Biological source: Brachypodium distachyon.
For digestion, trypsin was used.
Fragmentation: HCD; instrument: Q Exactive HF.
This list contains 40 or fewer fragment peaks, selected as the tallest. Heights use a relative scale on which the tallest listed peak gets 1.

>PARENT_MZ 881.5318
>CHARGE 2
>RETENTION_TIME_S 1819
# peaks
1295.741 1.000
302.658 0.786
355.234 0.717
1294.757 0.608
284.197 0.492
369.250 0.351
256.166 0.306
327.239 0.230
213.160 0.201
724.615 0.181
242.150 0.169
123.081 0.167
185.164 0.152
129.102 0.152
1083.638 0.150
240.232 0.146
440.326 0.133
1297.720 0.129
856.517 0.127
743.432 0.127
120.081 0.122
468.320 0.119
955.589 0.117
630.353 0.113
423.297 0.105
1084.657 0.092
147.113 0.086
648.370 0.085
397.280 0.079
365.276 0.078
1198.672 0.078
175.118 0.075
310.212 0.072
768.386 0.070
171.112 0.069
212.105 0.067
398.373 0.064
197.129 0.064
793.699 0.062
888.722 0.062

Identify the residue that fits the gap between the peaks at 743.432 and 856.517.
The gap comes to 113.085. The residue that fits is leucine or isoleucine (L/I), residue mass 113.084.

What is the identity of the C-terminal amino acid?
R, arginine.

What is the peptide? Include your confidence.
LVAALPNGAVLLLENVR
Match probability: 99%

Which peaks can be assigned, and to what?
| m/z | ion |
|---|---|
| 175.118 | y1 |
| 185.164 | a2 |
| 213.160 | b2 |
| 242.150 | int VAA |
| 256.166 | int AAL |
| 284.197 | b3 |
| 327.239 | a4 |
| 355.234 | b4 |
| 397.280 | int AVLL |
| 468.320 | b5 |
| 630.353 | y5 |
| 743.432 | y6 |
| 856.517 | y7 |
| 955.589 | y8 |
| 1083.638 | y10 |
| 1294.757 | y12 |

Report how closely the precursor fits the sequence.
Calculated m/z: 881.5329; error: -1.3 ppm.

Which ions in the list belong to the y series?
y1, y5, y6, y7, y8, y10 and y12.